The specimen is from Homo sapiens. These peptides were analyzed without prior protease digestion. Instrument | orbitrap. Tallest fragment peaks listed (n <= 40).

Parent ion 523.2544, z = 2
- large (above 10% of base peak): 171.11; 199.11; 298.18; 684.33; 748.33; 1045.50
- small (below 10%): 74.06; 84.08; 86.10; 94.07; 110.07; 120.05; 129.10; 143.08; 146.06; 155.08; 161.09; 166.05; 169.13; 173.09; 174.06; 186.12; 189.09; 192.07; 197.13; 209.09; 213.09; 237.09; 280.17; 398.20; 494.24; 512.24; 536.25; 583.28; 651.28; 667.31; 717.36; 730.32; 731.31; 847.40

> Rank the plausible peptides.
TPVPDGKNAM[Oxidation]
Chance of being right: 0.99
Alternative assignments: none

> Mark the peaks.
74.06 is a1; 84.08 is immonium K-NH3; 166.05 is y1; 169.13 is int PV-CO; 171.11 is a2; 173.09 is y2-CH4SO; 186.12 is int GK; 197.13 is int PV; 199.11 is b2; 213.09 is int PD; 237.09 is y2; 280.17 is b3-H2O; 298.18 is b3; 398.20 is int PDGK; 512.24 is int PDGKN; 536.25 is y5; 583.28 is int PDGKNA; 651.28 is y6; 684.33 is y7-CH4SO; 730.32 is y7-H2O; 731.31 is y7-NH3; 748.33 is y7; 847.40 is y8; 1045.50 is precursor

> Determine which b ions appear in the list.
b2 and b3.